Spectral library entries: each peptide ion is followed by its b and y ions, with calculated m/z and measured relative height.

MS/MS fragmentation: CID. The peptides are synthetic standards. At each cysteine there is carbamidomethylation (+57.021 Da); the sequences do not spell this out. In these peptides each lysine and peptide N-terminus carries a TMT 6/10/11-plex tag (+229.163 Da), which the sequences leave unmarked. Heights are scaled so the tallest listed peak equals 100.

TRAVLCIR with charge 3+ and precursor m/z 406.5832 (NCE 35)
<pre>
175.119: 54.0 = y1
224.620: 2.0 = y3++
244.163: 34.0 = b2++
279.682: 7.0 = b3++
281.163: 5.0 = y4++
288.203: 13.0 = y2
329.216: 7.0 = b4++
330.697: 2.0 = y5++
331.218: 5.0 = b1
366.215: 2.0 = y6++
385.758: 28.0 = b5++
444.266: 12.0 = y7++
448.234: 48.0 = y3
465.773: 100.0 = b6++
487.319: 3.0 = b2
522.315: 54.0 = b7++
561.318: 57.0 = y4
657.424: 1.0 = b4
660.386: 13.0 = y5
731.423: 11.0 = y6
930.539: 3.0 = b6
</pre>

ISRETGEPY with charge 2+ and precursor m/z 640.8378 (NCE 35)
<pre>
279.134: 20.0 = y2
343.254: 2.0 = b1
358.219: 2.0 = b4++
408.742: 2.0 = b5++
437.253: 8.0 = b6++
501.775: 100.0 = b7++
550.301: 18.0 = b8++
586.387: 1.0 = b3
715.430: 1.0 = b4
851.389: 1.0 = y7
873.499: 2.0 = b6
938.421: 6.0 = y8
1002.542: 24.0 = b7
</pre>

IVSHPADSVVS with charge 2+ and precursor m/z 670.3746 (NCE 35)
<pre>
417.755: 7.1 = b6++
442.323: 3.6 = b2
475.269: 32.2 = b7++
518.785: 21.4 = b8++
529.355: 5.4 = b3
568.319: 35.7 = b9++
617.853: 100.0 = b10++
834.503: 3.6 = b6
949.530: 1.8 = b7
</pre>

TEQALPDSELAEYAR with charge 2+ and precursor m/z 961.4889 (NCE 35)
<pre>
331.218: 6.0 = b1
409.219: 8.0 = y3
460.260: 18.0 = b2
538.262: 3.0 = y4
588.319: 33.0 = b3
609.299: 4.0 = y5
632.314: 3.0 = y11++
659.356: 64.0 = b4
722.383: 18.0 = y6
772.440: 82.0 = b5
851.426: 3.0 = y7
869.493: 1.0 = b6
938.458: 85.0 = y8
984.520: 44.0 = b7
1053.485: 5.0 = y9
1071.552: 2.0 = b8
1150.537: 100.0 = y10
1200.595: 11.0 = b9
1263.622: 22.0 = y11
1313.679: 5.0 = b10
1334.659: 17.0 = y12
1384.716: 4.0 = b11
1462.717: 8.0 = y13
1513.758: 9.0 = b12
1591.760: 6.0 = y14
1676.822: 2.0 = b13
1747.859: 4.0 = b14
</pre>

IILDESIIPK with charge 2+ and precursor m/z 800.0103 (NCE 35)
<pre>
343.254: 13.0 = b1
376.276: 12.0 = y1
456.338: 15.0 = b2
473.328: 100.0 = y2
569.422: 11.0 = b3
586.413: 16.0 = y3
684.449: 42.0 = b4
699.497: 5.0 = y4
786.529: 8.0 = y5
813.492: 12.0 = b5
900.524: 18.0 = b6
915.571: 19.0 = y6
1013.608: 26.0 = b7
1030.598: 10.0 = y7
1126.692: 54.0 = b8
1143.682: 9.0 = y8
1256.766: 9.0 = y9
</pre>

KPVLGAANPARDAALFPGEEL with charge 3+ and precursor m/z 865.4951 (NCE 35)
<pre>
544.261: 37.0 = y5
548.368: 1.0 = b7++
587.428: 1.0 = b1
605.390: 4.0 = b8++
684.481: 6.0 = b2
691.330: 21.0 = y6
693.357: 1.0 = y13++
804.414: 2.0 = y7
824.999: 8.0 = b12++
896.633: 17.0 = b4
952.578: 56.0 = b15++
953.655: 43.0 = b5
1026.112: 100.0 = b16++
1103.149: 2.0 = b18++
1167.670: 8.0 = b19++
</pre>

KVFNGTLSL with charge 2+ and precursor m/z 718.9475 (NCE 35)
<pre>
474.308: 13.0 = b4++
502.818: 9.0 = b5++
553.342: 52.0 = b6++
587.428: 21.0 = b1
609.884: 76.0 = b7++
653.400: 100.0 = b8++
686.497: 80.0 = b2
833.565: 4.0 = b3
947.608: 4.0 = b4
1004.629: 2.0 = b5
1105.677: 4.0 = b6
1218.761: 2.0 = b7
</pre>

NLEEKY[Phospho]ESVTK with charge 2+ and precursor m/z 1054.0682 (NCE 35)
<pre>
344.213: 27.0 = b1
376.276: 62.0 = y1
457.297: 28.0 = b2
477.323: 77.0 = y2
536.824: 4.0 = b5++
576.392: 23.0 = y3
586.340: 81.0 = b3
658.339: 3.0 = b6++
663.424: 82.0 = y4
696.881: 17.0 = y7++
715.382: 61.0 = b4
722.860: 5.0 = b7++
761.402: 3.0 = y8++
766.376: 13.0 = b8++
792.466: 27.0 = y5
815.910: 6.0 = b9++
825.923: 21.0 = y9++
866.434: 4.0 = b10++
882.465: 68.0 = y10++
1035.496: 100.0 = y6
1072.640: 40.0 = b5
1315.670: 13.0 = b6
1392.754: 52.0 = y7
1444.713: 63.0 = b7
1521.797: 6.0 = y8
1531.745: 13.0 = b8
1630.813: 39.0 = b9
1650.839: 17.0 = y9
1731.861: 15.0 = b10
1763.923: 12.0 = y10
</pre>

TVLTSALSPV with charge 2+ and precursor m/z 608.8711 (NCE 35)
<pre>
215.139: 44.0 = y2
302.171: 15.0 = y3
415.255: 2.0 = y4
486.292: 2.0 = y5
543.370: 3.0 = b3
573.324: 8.0 = y6
644.418: 2.0 = b4
731.450: 1.0 = b5
802.487: 5.0 = b6
915.571: 25.0 = b7
1002.603: 100.0 = b8
</pre>

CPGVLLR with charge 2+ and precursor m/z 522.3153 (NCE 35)
<pre>
175.119: 25.0 = y1
288.203: 3.0 = y2
390.201: 63.0 = b1
401.287: 3.0 = y3
487.254: 1.0 = b2
500.355: 18.0 = y4
544.275: 12.0 = b3
557.377: 3.0 = y5
643.344: 53.0 = b4
654.430: 100.0 = y6
756.428: 71.0 = b5
869.512: 42.0 = b6
</pre>